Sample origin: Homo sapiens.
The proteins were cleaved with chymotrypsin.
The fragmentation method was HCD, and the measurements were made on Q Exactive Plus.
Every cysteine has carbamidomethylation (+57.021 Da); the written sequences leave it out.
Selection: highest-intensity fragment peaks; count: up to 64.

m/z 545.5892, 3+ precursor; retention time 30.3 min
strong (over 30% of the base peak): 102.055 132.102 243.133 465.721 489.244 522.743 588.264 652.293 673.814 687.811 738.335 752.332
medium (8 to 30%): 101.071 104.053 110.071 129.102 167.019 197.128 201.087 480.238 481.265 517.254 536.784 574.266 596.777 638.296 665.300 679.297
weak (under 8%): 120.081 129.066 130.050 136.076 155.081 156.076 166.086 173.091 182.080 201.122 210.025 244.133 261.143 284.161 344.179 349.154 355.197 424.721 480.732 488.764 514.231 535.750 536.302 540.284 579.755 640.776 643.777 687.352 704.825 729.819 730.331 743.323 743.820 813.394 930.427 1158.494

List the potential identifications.
- ASTRRDQDNMQAEL (confidence 98%)

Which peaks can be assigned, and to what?
652.293 [b11 2+], 752.332 [b13 2+], 687.811 [b12 2+], 132.102 [y1], 588.264 [b10 2+], 243.133 [y2-H2O], 465.721 [b8 2+], 522.743 [b9 2+], 102.055 [immonium E], 201.087 [AE internal], 104.053 [immonium M], 679.297 [b12-NH3 2+], 101.071 [immonium Q], 173.091 [AE-CO internal], 514.231 [b9-NH3 2+], 730.331 [y12-NH3 2+], 743.820 [b13-NH3 2+], 643.777 [b11-NH3 2+], 687.352 [b6], 344.179 [b6 2+], 743.323 [b13-H2O 2+], 261.143 [y2], 579.755 [b10-NH3 2+], 1158.494 [b10-NH3]

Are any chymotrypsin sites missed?
Zero.

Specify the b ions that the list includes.
b6, b8, b9, b10, b11, b12 and b13.

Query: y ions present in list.
y1 and y2.